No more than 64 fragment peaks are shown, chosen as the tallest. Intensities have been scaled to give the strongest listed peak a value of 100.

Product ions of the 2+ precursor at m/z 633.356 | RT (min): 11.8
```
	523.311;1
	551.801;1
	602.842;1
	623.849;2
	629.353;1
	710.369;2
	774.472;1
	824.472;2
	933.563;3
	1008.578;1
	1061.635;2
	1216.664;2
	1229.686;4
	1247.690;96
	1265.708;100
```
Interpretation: (+42.01)-SKGKITYLKGE (35%)
Fragment annotation:
mz,ion
710.369,y6
1008.578,y9
1061.635,b9
1265.708,parent

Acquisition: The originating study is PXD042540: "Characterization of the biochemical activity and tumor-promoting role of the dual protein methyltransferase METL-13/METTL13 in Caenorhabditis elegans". The sample is from Caenorhabditis elegans. The peptides come from proteins digested with Glu-C.